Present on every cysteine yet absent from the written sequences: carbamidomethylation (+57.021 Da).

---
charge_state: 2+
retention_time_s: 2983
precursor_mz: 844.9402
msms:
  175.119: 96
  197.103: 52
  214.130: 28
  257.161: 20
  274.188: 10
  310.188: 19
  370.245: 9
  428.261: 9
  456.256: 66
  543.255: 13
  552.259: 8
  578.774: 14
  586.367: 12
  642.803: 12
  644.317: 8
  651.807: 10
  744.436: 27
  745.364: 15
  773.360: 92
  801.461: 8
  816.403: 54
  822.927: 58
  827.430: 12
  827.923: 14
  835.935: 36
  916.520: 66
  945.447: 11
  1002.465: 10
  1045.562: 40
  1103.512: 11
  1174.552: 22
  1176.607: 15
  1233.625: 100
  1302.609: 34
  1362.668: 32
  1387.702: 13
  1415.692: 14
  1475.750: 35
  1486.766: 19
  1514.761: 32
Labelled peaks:
175.119	y(1) +R
274.188	y(2) +V
586.367	y(5) +AQI
744.436	y(7) +GT
916.520	y(9) +AT
1045.562	y(10) +E
1176.607	y(11) +M
1233.625	y(12) +G
1362.668	y(13) +E
1475.750	y(14) +I
214.130	b(2) +GR
456.256	b(4) +IE
644.317	b(6) +GM
773.360	b(7) +E
945.447	b(9) +AT
1002.465	b(10) +G
1103.512	b(11) +T
552.259	b(11)²⁺
1174.552	b(12) +A
1302.609	b(13) +Q
651.807	b(13)²⁺
1415.692	b(14) +I
1514.761	b(15) +V
257.161	y(2)-NH3
370.245	y(3)-NH3
197.103	b(2)-NH3
310.188	b(3)-NH3
543.255	b(11)-H2O²⁺
578.774	b(12)-H2O²⁺
642.803	b(13)-H2O²⁺
428.261	a(4)
745.364	a(7)
1387.702	a(14)
1486.766	a(15)
835.935	precursor-H2O²⁺
Sequence: GRIEGMEATGTAQIVR
Confidence: confident
Formula: C69H121N23O24S | Calculated monoisotopic mass: 1687.8676 Da | Order taken from the database: G1-R2, A8-T9

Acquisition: Proteolysis was carried out with trypsin. Instrument: Orbitrap Exploris 480, HCD.